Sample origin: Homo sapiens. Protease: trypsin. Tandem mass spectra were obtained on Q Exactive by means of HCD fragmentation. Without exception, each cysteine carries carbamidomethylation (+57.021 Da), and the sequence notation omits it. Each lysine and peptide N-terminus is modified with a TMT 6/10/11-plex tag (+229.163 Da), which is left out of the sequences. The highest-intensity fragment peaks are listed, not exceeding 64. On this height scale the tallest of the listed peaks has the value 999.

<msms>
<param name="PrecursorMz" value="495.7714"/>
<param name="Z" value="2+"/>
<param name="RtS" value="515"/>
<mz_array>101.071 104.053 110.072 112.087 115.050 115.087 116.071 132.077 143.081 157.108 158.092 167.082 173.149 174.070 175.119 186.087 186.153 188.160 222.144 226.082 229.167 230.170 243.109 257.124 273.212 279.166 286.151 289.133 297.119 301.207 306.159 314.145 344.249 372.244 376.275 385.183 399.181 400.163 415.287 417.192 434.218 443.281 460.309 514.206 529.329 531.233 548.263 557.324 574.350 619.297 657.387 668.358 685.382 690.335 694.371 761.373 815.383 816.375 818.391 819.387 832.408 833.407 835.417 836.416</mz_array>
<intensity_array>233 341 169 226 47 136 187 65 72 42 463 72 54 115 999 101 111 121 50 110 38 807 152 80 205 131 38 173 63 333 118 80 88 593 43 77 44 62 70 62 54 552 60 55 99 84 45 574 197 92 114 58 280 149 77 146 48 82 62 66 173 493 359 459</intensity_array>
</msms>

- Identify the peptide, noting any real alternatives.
  AAANQMR (99%)

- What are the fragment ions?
  175.119 -> y1; 230.170 -> intact tag; 372.244 -> b2; 557.324 -> b4; 443.281 -> b3; 158.092 -> y1-17; 104.053 -> Imm-M; 301.207 -> b1; 685.382 -> b5; 101.071 -> Imm-Q; 112.087 -> Imm-R-17; 273.212 -> a1; 289.133 -> y2-17; 243.109 -> internal NQ; 690.335 -> y6; 115.087 -> internal AA-28; 306.159 -> y2; 657.387 -> a5; 186.087 -> internal AN; 529.329 -> a4; 619.297 -> y5; 344.249 -> a2; 531.233 -> y4-17; 314.145 -> internal ANQ; 257.124 -> internal AAN; 385.183 -> internal AANQ; 143.081 -> internal AA; 415.287 -> a3; 417.192 -> y3-17; 668.358 -> b5-17; 434.218 -> y3; 548.263 -> y4; 157.108 -> y1-18

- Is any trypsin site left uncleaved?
  Missed sites: 0.